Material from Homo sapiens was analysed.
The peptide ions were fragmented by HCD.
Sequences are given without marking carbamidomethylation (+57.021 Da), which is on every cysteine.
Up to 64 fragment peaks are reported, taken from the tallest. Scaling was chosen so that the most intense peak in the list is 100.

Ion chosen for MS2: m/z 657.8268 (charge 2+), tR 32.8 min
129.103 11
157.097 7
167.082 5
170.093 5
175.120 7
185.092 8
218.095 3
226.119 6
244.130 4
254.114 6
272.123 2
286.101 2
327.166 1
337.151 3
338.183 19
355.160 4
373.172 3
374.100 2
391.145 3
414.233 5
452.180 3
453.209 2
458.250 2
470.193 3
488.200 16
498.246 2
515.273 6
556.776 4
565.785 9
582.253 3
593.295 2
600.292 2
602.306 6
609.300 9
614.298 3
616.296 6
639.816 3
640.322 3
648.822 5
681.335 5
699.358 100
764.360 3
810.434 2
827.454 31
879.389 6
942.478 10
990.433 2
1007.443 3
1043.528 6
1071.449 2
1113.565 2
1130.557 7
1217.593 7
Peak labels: 157.097: a2, 167.082: b2-H2O, 175.120: y1, 185.092: b2, 244.130: a3, 254.114: b3-H2O, 272.123: b3, 355.160: b4-H2O, 373.172: b4, 391.145: internal-SSTD, 414.233: y7^2, 458.250: y3, 470.193: b5-H2O, 488.200: b5, 498.246: y4-NH3, 515.273: y4, 556.776: y10-H2O^2, 565.785: y10^2, 600.292: y11-H2O^2, 602.306: y5, 609.300: y11^2, 616.296: b6, 648.822: prec-H2O^2, 699.358: y6, 810.434: y7-NH3, 827.454: y7, 942.478: y8, 1043.528: y9, 1130.557: y10, 1217.593: y11
Leading candidate: PSSTDKPSGPWR
Reliability: 99%
Mods: none
Chemical formula: C57H87N17O19
Monoisotopic mass: 1313.6364 Da
Precursor mass error: +2.0 ppm
From protein: Angiopoietin-related protein 2 (ANGPTL2, Q9UKU9)
Location: 265-276
Organism: Homo sapiens
Measured neutral mass: 1313.639 Da
Order not shown by the fragments: P10-W11